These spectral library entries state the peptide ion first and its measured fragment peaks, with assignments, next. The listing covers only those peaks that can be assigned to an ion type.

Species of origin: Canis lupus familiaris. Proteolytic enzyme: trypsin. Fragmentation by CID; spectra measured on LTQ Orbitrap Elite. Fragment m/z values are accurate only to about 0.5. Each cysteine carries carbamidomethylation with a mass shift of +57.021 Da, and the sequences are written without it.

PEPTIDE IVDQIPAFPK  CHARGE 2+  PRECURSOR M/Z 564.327
[185.22,16] <a2>
[213.21,11] <b2>
[226.32,5] <y2-18>
[244.22,11] <y2>
[328.23,6] <b3>
[391.38,8] <y3>
[438.36,7] <b4-18>
[456.37,9] <b4>
[542.41,14] <y5-17>
[555.07,100] <p-18^2>
[672.58,14] <y6>
[800.55,9] <y7>
[801.63,5] <y7 M+1>
[884.62,25] <b8>
[885.54,8] <b8 M+1>
[898.61,5] <y8-17>
[915.56,70] <y8>
[916.61,38] <y8 M+1>
ID confidence: 98%

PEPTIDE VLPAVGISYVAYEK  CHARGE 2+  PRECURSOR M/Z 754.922
[439.30,3] <y3>
[480.38,4] <b5>
[510.39,3] <y4>
[649.05,100] <y12^2>
[737.44,12] <b8>
[738.49,1] <b8 M+1>
[772.39,4] <y6>
[773.59,3] <y6 M+1>
[859.51,7] <y7>
[860.35,2] <y7 M+1>
[972.66,2] <y8>
[999.79,2] <b10>
[1029.62,9] <y9>
[1030.81,4] <y9 M+1>
[1070.66,3] <b11>
[1296.87,4] <y12>
[1297.84,1] <y12 M+1>
ID confidence: 99%

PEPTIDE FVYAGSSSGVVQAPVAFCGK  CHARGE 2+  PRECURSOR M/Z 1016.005
[364.18,14] <y3>
[511.37,18] <y4>
[582.46,12] <y5>
[771.51,9] <a8>
[778.50,83] <y7>
[779.63,35] <y7 M+1>
[811.85,32] <y17^2>
[838.51,6] <b9-18>
[849.55,71] <y8>
[850.46,25] <y8 M+1>
[893.41,34] <y18^2>
[937.56,23] <b10-18>
[955.74,32] <b10>
[956.67,14] <b10 M+1>
[960.55,10] <y9-17>
[977.56,69] <y9>
[978.46,18] <y9 M+1>
[1054.64,16] <b11>
[1076.73,100] <y10>
[1077.79,49] <y10 M+1>
[1164.71,17] <b12-18>
[1182.79,20] <b12>
[1232.87,53] <y12>
[1233.99,25] <y12 M+1>
[1235.74,14] <b13-18>
[1253.79,52] <b13>
[1254.78,10] <b13 M+1>
[1319.94,29] <y13>
[1320.88,24] <y13 M+1>
[1406.94,17] <y14>
[1449.88,9] <b15>
[1493.97,9] <y15>
[1521.00,27] <b16>
[1521.89,10] <b16 M+1>
[1668.16,15] <b17>
[1669.03,7] <b17 M+1>
ID confidence: 99%